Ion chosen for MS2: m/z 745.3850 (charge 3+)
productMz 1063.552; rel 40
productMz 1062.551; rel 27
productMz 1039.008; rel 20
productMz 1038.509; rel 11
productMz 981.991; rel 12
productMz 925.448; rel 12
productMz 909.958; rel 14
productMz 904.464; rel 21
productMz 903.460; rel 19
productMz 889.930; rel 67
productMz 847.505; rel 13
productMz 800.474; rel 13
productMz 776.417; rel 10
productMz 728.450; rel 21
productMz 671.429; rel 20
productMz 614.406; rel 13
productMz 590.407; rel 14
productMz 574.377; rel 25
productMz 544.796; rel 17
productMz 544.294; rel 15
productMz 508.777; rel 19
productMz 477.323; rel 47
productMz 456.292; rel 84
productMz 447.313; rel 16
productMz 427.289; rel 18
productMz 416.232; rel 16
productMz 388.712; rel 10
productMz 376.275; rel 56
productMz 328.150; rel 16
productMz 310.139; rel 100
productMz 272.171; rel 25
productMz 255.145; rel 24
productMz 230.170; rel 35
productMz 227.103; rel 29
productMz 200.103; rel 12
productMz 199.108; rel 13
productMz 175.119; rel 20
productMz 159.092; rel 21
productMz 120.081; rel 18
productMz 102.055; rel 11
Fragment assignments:
* 175.119 = y1 +R
* 776.417 = b5
* 102.055 = imm(E)
* 230.170 = intact tag
Putative peptide: (+229.16)-NTALM(+15.99)LADMINENGGVLGR 60%

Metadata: The sample comes from Oceanidesulfovibrio marinus. Sample conditions: run type: fraction series; strain: CS1; material: cells. The digesting enzyme was trypsin. Precursors were fragmented using HCD; instrument: Q Exactive Plus.